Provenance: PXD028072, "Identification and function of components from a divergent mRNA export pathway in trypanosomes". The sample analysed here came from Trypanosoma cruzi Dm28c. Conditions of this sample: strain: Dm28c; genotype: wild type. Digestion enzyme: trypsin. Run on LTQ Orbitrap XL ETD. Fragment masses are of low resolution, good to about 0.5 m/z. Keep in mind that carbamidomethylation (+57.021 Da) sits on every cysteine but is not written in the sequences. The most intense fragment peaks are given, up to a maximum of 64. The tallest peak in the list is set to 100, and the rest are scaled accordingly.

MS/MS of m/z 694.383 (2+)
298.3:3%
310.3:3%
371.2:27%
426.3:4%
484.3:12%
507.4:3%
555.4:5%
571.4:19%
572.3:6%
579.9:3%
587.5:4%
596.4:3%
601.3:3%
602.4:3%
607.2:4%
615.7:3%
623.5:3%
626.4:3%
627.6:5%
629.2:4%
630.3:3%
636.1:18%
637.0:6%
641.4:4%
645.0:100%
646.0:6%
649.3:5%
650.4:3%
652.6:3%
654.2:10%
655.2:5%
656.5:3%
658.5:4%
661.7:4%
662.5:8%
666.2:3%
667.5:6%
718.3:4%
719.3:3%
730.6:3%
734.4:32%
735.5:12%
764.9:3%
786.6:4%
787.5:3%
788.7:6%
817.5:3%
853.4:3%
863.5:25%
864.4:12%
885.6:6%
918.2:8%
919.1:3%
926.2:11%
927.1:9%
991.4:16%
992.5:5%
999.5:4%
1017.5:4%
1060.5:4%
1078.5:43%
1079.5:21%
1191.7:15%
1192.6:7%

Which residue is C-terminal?
R, arginine.

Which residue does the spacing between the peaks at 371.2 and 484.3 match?
gap=113.1; residue=leucine or isoleucine (L/I); residue mass=113.1

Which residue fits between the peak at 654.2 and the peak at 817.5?
Taking the difference yields 163.3, in agreement with tyrosine (Y), residue mass 163.1.

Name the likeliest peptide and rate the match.
1. VPLSQEYSLPVR [0.99]

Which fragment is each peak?
mz,ion
310.3,b3+
371.2,y3+
484.3,y4+
507.4,b5-H2O+
571.4,y5+
572.3,y5+ 13C
596.4,y10++
636.1,y11-H2O++
645.0,y11++
654.2,b6+
655.2,b6+ 13C
734.4,y6+
735.5,y6+ 13C
817.5,b7+
863.5,y7+
864.4,y7+ 13C
991.4,y8+
992.5,y8+ 13C
999.5,b9-H2O+
1017.5,b9+
1060.5,y9-H2O+
1078.5,y9+
1079.5,y9+ 13C
1191.7,y10+
1192.6,y10+ 13C

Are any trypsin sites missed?
No missed cleavages.

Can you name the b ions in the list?
b3, b6, b7 and b9.